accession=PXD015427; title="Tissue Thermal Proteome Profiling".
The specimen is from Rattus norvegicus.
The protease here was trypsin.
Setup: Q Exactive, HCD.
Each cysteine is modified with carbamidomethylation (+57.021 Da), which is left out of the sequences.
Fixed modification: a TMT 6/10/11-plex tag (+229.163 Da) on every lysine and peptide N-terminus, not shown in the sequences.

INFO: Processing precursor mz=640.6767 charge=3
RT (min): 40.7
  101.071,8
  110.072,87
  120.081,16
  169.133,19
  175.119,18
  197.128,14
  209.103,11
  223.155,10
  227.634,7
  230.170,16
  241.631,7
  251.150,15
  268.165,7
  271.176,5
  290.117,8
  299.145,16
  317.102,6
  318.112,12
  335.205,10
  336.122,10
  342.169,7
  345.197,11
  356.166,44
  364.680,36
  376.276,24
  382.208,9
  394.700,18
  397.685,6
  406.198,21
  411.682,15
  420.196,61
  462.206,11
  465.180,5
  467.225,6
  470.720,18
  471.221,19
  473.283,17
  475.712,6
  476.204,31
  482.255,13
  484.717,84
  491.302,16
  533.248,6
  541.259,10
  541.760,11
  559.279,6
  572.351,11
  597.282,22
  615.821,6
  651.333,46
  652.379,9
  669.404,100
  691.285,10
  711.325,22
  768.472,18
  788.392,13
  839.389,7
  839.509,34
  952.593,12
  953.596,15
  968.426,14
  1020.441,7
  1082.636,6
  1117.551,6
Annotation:
ion	m/z
y1	175.119
y4	473.283
y5	572.351
y6	669.404
y6²⁺	335.205
y7	768.472
y8	839.509
y9	952.593
b1	345.197
b2	482.255
b2²⁺	241.631
b3	597.282
b3²⁺	299.145
b4	711.325
b4²⁺	356.166
b5	839.389
b5²⁺	420.196
b6	968.426
b6²⁺	484.717
b7²⁺	541.259
y2-NH3	271.176
y6-NH3	652.379
b5-NH3²⁺	411.682
b6-H2O²⁺	475.712
b6-NH3²⁺	476.204
internal VP-CO	169.133
internal VP	197.128
internal AVP	268.165
internal PVAN	382.208
immonium Q	101.071
immonium H	110.072
tag ion	230.170
b7²⁺+i	541.760
Best candidate: DHDNQEIAVPVANLR
Posterior probability: 0.99
Competing matches: none
Modifications: only the fixed ones | Calculated mass: 1919.0064 Da | Share of listed intensity explained: 65% | Backbone bonds with an ion: 12 of 14 | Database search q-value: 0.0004 | Precursor neutral mass: 1919.008 Da | Stretches of unproven order: A12-L14